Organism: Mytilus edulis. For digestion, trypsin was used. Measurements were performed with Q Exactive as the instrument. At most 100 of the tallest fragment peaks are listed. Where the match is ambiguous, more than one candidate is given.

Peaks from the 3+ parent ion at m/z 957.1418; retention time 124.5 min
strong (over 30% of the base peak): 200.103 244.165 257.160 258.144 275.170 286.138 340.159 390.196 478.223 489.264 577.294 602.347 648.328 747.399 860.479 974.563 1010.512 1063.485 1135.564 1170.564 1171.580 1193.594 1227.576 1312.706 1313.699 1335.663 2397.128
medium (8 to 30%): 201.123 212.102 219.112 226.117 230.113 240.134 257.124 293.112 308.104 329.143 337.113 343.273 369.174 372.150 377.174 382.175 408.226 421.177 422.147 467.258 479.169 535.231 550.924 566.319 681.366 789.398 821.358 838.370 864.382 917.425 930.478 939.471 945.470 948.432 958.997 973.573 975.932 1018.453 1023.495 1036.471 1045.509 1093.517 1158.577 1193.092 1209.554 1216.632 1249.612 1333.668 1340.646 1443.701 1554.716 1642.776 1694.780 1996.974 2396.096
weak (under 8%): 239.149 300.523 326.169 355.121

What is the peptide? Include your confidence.
AQGDLDSYGRPQLQIGFNC(cam)FLVDQK
Confidence: 90%
Alternatives: nothing close

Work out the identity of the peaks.
275.17 (y2); 390.20 (y3); 489.26 (y4); 602.35 (y5); 1023.50 (y8); 1170.56 (y9); 1227.58 (y10); 1340.65 (y11); 1010.51 (y17++); 1135.56 (y19++); 1193.09 (y20++); 1249.61 (y21++); 1335.66 (y23++); 200.10 (b2); 257.12 (b3); 372.15 (b4); 1063.49 (b10); 257.16 (y2-H2O); 258.14 (y2-NH3); 1209.55 (y10-H2O); 355.12 (b4-NH3); 286.14 (int(GDL)); 422.15 (int(FNC(cam))); 467.26 (int(PQLQ)); 479.17 (int(GFNC(cam))); 535.23 (int(NC(cam)FL))

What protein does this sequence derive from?
Winged helix-turn-helix domain-containing protein (MEDL_20272, A0A8S3RBI2), residues 91 to 115; it is shared, with other genes numbering 1.

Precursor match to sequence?
The theoretical m/z is 957.1361, which gives an error of +6.0 ppm.